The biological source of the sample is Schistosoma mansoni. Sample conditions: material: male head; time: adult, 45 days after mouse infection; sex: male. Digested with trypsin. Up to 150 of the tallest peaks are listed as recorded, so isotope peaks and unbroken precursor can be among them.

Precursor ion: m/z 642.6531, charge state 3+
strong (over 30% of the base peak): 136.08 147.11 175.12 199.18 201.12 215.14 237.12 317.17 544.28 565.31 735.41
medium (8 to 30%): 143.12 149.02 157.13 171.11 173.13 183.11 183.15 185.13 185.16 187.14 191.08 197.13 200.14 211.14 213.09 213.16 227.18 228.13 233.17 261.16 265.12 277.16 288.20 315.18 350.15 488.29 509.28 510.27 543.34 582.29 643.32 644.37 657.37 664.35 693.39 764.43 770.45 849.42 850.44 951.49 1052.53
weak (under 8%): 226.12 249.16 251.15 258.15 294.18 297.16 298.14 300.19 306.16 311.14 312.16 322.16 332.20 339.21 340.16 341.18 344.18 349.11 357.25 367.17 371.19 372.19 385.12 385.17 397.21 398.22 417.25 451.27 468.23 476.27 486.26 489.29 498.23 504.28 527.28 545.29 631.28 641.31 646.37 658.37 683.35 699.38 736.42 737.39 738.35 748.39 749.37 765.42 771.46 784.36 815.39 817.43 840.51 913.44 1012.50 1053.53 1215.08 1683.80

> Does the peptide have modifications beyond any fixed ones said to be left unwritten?
No, none.

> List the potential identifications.
1) TYYWFLTTDGINYLR	firm

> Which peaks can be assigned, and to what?
136.08 is immonium Y, 175.12 is y1, 237.12 is a2, 265.12 is b2, 288.20 is y2, 451.27 is y3, 504.28 is int INYL, 565.31 is y4, 735.41 is y6, 736.42 is y6+i, 850.44 is y7, 951.49 is y8, 1052.53 is y9, 1053.53 is y9+i

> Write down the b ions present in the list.
b2.

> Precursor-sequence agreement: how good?
The calculated m/z equals 642.6526; accordingly, the error equals +0.8 ppm.